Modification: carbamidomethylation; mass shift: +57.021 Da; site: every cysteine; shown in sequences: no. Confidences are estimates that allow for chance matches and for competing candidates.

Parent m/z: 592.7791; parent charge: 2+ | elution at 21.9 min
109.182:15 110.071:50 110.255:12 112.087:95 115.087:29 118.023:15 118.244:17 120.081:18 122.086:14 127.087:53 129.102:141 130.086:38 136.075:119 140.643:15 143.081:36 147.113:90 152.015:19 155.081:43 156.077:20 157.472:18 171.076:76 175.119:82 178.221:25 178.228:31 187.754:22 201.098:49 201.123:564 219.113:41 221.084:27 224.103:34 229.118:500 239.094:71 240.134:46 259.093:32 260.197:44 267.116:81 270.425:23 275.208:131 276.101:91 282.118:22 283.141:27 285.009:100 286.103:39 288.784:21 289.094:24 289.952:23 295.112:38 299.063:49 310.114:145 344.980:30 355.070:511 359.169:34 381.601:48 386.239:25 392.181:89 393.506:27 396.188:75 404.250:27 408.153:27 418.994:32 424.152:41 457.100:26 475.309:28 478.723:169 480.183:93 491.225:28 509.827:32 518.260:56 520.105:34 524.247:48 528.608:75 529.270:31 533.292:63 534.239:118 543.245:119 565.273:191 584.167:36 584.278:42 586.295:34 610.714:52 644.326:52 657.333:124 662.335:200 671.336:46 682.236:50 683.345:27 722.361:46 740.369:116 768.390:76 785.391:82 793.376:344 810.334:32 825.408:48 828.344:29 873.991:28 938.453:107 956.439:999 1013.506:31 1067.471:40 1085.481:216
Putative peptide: VEYMEEEKK
Reliability: secure
Also possible: n/a
Mods: none | Molecular formula: C51H81N11O19S | Monoisotopic mass: 1183.5431 Da | Precursor error: +0.5 ppm | Explained intensity: 51% | Bond coverage: 8 of 8 | Protein match: Phenylalanine-4-hydroxylase (PAH, P00439) | Organism: Homo sapiens | Observed mass: 1183.544 Da | Residues whose order the peaks leave open: none
Assigned peaks: 147.11: y1 +K, 275.21: y2 +K, 404.25: y3 +E, 533.29: y4 +E, 662.34: y5 +E, 793.38: y6 +M, 956.44: y7 +Y, 478.72: y7^2+, 1085.48: y8 +E, 543.25: y8^2+, 229.12: b2 +VE, 392.18: b3 +Y, 129.10: y1-18, 130.09: y1-17, 386.24: y3-18, 644.33: y5-18, 1067.47: y8-18, 534.24: y8-18^2+, 201.12: a2, 259.09: internal EE, 267.12: internal YM-28, 295.11: internal YM, 424.15: internal EYM, 136.08: imm. Y

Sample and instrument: Taxonomy: Homo sapiens. Enzyme used for proteolysis: trypsin. Tandem mass spectra were obtained on Orbitrap Fusion Lumos by means of HCD fragmentation.